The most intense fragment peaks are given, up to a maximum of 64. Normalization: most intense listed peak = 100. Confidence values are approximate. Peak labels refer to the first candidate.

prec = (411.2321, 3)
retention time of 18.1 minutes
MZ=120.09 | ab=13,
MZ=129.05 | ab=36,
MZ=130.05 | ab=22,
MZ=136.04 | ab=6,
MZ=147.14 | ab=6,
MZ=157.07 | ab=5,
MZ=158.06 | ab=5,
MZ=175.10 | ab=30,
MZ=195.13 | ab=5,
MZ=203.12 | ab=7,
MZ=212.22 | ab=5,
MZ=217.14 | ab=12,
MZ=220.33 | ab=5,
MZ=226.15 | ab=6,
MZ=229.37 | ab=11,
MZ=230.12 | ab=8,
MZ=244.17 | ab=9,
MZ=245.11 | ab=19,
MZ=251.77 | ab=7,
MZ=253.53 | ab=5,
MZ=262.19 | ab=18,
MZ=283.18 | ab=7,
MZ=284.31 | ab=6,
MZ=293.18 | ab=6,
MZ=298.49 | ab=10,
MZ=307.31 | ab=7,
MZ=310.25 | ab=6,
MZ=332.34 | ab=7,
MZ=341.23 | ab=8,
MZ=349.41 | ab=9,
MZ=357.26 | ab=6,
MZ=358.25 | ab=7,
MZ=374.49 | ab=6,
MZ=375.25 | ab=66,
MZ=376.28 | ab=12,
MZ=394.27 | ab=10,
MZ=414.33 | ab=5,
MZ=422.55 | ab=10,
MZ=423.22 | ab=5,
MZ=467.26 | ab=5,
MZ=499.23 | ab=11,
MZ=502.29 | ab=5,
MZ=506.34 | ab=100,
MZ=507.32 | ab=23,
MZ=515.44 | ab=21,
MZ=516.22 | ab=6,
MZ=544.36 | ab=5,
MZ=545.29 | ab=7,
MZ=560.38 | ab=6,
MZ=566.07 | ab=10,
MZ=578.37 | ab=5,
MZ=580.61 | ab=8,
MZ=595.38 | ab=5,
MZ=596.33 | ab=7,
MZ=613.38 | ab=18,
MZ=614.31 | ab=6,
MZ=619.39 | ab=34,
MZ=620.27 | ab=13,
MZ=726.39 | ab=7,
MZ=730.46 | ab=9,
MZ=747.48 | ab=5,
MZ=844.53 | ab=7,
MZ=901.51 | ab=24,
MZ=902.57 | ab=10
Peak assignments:
- 175.10: y(1)
- 203.12: b(2)
- 244.17: y(2)-H2O
- 245.11: y(2)-NH3
- 262.19: y(2)
- 307.31: b(6)^2
- 310.25: y(5)^2
- 357.26: y(3)-H2O
- 358.25: y(3)-NH3
- 375.25: y(3)
- 376.28: y(3) 13C
- 467.26: b(5)-H2O
- 506.34: y(4)
- 507.32: y(4) 13C
- 515.44: y(9)^2
- 566.07: y(10)^2
- 595.38: b(6)-H2O
- 596.33: b(6)-NH3
- 613.38: b(6)
- 614.31: b(6) 13C
- 619.39: y(5)
- 620.27: y(5) 13C
- 726.39: b(7)
- 730.46: y(6)-NH3
- 747.48: y(6)
- 844.53: y(7)
- 901.51: y(8)
- 902.57: y(8) 13C
Proposed peptide: TTKGPQIMLSR
Posterior probability: 0.99
Runners-up: n/a
PTMs: none | Formula: C52H94N16O16S | Monoisotopic mass: 1230.6754 Da | Precursor error: -0.8 ppm | Explained intensity: 62% | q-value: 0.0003 | From protein: Transcription termination/antitermination protein NusA (nusA, B8I6E4) | Protein positions: 188-198 | Species: Ruminiclostridium cellulolyticum | Precursor neutral mass: 1230.674 Da

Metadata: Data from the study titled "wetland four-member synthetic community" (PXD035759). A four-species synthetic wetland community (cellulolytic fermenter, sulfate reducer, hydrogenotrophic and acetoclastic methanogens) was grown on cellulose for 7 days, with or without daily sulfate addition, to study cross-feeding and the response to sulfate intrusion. Sample conditions: organism: Ruminiclostridium cellulolyticum + Desulfovibrio vulgaris + Methanospirillum hungatei + Methanosaeta concilii; strain: H10 + Hildenborough + JF-1 + GP6; material: cells (quad-culture cell pellet); medium: modified VM medium with 10 g/L cellulose. Proteins were subjected to digestion with trypsin. Peptides were fragmented with HCD and the spectra were recorded on LTQ Orbitrap Elite. MS2 resolution: low (0.5 m/z tolerance).